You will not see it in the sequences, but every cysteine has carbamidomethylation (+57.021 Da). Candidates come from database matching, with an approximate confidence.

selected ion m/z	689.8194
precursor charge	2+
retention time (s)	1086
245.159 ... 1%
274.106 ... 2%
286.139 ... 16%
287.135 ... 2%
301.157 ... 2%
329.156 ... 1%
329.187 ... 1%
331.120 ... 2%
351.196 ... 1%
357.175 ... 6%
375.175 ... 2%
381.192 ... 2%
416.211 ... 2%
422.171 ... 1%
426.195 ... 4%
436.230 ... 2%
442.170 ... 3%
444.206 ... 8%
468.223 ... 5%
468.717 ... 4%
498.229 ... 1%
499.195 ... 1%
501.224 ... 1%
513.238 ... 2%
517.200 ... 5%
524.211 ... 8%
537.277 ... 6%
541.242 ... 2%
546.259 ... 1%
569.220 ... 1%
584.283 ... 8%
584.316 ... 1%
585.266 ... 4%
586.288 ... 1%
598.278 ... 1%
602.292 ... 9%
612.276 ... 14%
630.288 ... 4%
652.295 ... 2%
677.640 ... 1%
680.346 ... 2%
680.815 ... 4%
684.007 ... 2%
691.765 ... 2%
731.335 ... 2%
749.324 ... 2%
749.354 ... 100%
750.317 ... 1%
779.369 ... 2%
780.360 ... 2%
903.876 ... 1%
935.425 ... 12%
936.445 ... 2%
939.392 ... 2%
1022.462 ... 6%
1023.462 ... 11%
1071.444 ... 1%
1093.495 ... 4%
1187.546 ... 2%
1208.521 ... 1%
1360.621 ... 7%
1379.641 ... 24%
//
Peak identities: y3 +NFR at 436.23; y4 +T at 537.28; y5 +D at 652.30; y6 +P at 749.35; y6^2 at 375.18; y7 +W at 935.43; y7^2 at 468.22; y8 +S at 1022.46; y9 +A at 1093.50; y10 +D at 1208.52; b3 +GLD at 286.14; b4 +A at 357.18; b5 +S at 444.21; b6 +W at 630.29; y6-H2O at 731.34; b5-H2O at 426.20; b6-H2O at 612.28; a5 at 416.21; a6 at 602.29; precursor-H2O^2 at 680.82
Possible identities: {"GLDASWPDTNFR": 0.99}
PTMs: none
Chemical formula: C61H87N17O20
Mass error: -5.1 ppm
Share of listed intensity explained: 63%
Bonds covered: 8 of 11
Protein match: PDZ domain-containing protein (Amuc_2107, B2UPN8)
Position in protein: 376-387
Measured neutral mass: 1377.624 Da
Residues the ladder does not order: G1-L2, N10-R12

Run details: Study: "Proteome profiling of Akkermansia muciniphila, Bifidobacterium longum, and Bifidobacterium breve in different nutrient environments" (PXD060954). The biological material was derived from Akkermansia muciniphila ATCC BAA-835. Recorded for this sample: strain: ATCC BAA-835; treatment: monoculture; medium: BHI base medium; material: cell pellet; time: 24 h. Peptides were produced with trypsin as the protease. Instrument used: timsTOF Pro.